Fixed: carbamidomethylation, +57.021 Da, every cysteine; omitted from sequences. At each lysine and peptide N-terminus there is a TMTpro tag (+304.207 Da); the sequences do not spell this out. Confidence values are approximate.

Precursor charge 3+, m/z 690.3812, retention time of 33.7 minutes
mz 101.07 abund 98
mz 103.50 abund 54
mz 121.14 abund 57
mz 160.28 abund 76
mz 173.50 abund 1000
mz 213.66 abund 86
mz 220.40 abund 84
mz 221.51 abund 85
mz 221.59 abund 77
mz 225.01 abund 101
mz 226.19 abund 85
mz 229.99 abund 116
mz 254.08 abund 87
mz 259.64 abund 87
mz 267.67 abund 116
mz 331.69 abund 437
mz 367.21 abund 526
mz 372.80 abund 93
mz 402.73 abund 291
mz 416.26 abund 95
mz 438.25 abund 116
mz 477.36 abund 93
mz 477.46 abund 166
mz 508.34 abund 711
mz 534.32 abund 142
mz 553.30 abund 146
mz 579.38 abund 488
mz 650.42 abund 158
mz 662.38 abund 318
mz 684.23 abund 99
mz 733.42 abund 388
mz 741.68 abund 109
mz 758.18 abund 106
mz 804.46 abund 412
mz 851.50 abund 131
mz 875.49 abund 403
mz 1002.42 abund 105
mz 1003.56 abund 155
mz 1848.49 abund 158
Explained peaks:
m/z 508.34: y2
m/z 579.38: y3
m/z 650.42: y4
m/z 851.50: y6
m/z 534.32: b3
m/z 662.38: b4
m/z 733.42: b5
m/z 804.46: b6
m/z 875.49: b7
m/z 1003.56: b8
m/z 101.07: Q immonium
Call: SAAQAAAQTNSNAAGK (99%)
PTMs: only the fixed ones
Molecular formula: C73[13C]14H147N23[15N]4O30
Matched intensity: 42%
Cleavages seen: 10 of 15
Protein match: SERPINE1 mRNA-binding protein 1 (Serbp1, Q9CY58)
Protein positions: 53-68
Species: Mus musculus
Precursor neutral mass: 2068.122 Da
Order taken from the database: S1-A3, T9-N10, S11-N12, G15-K16

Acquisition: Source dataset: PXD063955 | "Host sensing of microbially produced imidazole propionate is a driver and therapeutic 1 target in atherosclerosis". Sample from Mus musculus. The peptides result from digestion with trypsin. Acquired on Orbitrap Fusion with HCD.